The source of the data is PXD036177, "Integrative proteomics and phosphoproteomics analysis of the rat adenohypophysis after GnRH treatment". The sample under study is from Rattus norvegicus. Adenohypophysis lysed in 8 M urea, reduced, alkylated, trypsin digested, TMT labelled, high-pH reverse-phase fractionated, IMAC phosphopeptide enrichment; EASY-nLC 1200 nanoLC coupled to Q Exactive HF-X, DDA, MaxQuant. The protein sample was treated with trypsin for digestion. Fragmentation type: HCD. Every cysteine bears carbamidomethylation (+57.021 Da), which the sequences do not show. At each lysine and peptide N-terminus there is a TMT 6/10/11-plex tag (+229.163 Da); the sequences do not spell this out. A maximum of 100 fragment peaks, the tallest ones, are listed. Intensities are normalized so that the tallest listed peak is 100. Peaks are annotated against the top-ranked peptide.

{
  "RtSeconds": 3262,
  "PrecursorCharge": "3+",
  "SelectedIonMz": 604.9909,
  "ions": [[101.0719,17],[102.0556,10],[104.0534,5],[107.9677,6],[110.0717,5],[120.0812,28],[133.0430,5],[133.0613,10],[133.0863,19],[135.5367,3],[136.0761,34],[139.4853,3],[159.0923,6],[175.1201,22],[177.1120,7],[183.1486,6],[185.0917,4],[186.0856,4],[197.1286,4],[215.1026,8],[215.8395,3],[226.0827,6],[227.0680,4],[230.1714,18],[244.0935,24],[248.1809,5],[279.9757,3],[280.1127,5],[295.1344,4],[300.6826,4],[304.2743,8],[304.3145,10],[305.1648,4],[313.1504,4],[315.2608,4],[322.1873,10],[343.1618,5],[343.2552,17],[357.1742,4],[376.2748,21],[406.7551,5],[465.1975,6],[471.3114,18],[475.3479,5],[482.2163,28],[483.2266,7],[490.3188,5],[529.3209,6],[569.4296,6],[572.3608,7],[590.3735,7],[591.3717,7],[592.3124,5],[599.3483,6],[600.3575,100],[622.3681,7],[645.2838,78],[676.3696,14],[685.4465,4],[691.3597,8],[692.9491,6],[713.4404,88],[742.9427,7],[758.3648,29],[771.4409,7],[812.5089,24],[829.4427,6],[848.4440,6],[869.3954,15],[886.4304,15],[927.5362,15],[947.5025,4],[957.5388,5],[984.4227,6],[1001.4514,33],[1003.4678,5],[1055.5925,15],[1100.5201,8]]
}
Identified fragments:
* 175.1201 = y(1) +R
* 322.1873 = y(2) +F
* 482.2163 = y(3) +C
* 645.2838 = y(4) +Y
* 758.3648 = y(5) +L
* 886.4304 = y(6) +Q
* 1001.4514 = y(7) +D
* 1100.5201 = y(8) +V
* 343.2552 = b(1) +L
* 471.3114 = b(2) +Q
* 600.3575 = b(3) +E
* 713.4404 = b(4) +L
* 812.5089 = b(5) +V
* 927.5362 = b(6) +D
* 1055.5925 = b(7) +Q
* 305.1648 = y(2)-NH3
* 465.1975 = y(3)-NH3
* 869.3954 = y(6)-NH3
* 984.4227 = y(7)-NH3
* 315.2608 = a(1)
* 572.3608 = a(3)
* 685.4465 = a(4)
* 215.1026 = int(VD)
* 244.0935 = int(DQ)
* 343.1618 = int(VDQ)
* 357.1742 = int(DQL)
* 101.0719 = imm Q
* 102.0556 = imm E
* 120.0812 = imm F
* 133.0430 = imm C(cam)
* 136.0761 = imm Y
* 230.1714 = cleaved tag
Possible identities:
- LQELVDQLYCFR (confidence 99%)
PTMs: only the fixed ones; Formula: C79[13C]4H130N19[15N]O23S; Monoisotopic mass: 1811.9443 Da; Precursor error: +3.6 ppm; Cleavages seen: 11 of 11; Species: Rattus norvegicus; Residues whose order the peaks leave open: none